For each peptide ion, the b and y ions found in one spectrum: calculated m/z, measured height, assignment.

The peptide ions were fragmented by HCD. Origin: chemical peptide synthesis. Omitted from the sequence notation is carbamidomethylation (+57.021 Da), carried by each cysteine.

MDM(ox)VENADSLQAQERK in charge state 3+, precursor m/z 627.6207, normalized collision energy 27
147.113	24	y1
247.075	18	b2
303.214	5	y2
394.110	33	b3
480.267	7	y8(2+)
493.179	7	b4
537.781	10	y9(2+)
560.315	5	y4
573.299	13	y10(2+)
630.321	39	y11(2+)
631.352	21	y5
694.842	100	y12(2+)
744.376	83	y13(2+)
759.411	18	y6
817.894	48	y14(2+)
872.495	4	y7
875.407	47	y15(2+)
959.527	8	y8
1074.554	5	y9
1259.634	4	y11
1388.676	4	y12

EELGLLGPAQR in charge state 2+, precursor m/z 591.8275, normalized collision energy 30
175.119	9	y1
259.092	28	b2
303.178	2	y2
321.190	2	y6(2+)
372.177	6	b3
429.198	8	b4
471.267	21	y4
528.289	100	y5
542.282	9	b5
641.373	65	y6
754.457	10	y7
811.478	40	y8
924.562	16	y9

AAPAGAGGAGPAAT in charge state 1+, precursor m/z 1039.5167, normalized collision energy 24
240.134	1	b3
311.171	1	b4
359.193	6	y4
368.193	4	b5
416.214	8	y5
439.230	5	b6
487.251	6	y6
496.251	4	b7
544.273	11	y7
553.273	14	b8
601.294	22	y8
624.310	50	b9
672.331	5	y9
681.331	39	b10
729.353	14	y10
778.384	12	b11
800.390	1	y11
849.421	21	b12
897.442	100	y12
920.458	49	b13
968.480	1	y13

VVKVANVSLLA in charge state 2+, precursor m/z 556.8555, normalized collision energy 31
199.144	18	b2
203.139	93	y2
306.197	3	b6(2+)
316.223	5	y3
327.239	6	b3
355.732	12	b7(2+)
399.248	22	b8(2+)
403.255	3	y4
426.307	11	b4
455.790	4	b9(2+)
497.345	9	b5
611.388	21	b6
710.456	38	b7
797.488	60	b8
910.572	100	b9
914.567	11	y9

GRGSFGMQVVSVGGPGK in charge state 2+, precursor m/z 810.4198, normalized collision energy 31
147.113	23	y1
204.134	11	y2
214.130	6	b2
301.187	81	y3
358.208	49	y4
411.190	3	b8(2+)
415.230	100	y5
460.724	7	b9(2+)
505.252	3	b5
510.258	3	b10(2+)
514.298	30	y6
553.774	6	b11(2+)
601.330	64	y7
693.314	9	b7
700.399	27	y8
737.367	3	b16(2+)
799.467	13	y9
821.372	20	b8
920.441	26	b9
927.526	6	y10
1019.509	51	b10
1106.541	22	b11
1115.588	6	y12
1205.609	50	b12
1262.631	37	b13
1262.656	37	y13
1319.652	57	b14
1406.710	6	y15
1473.727	9	b16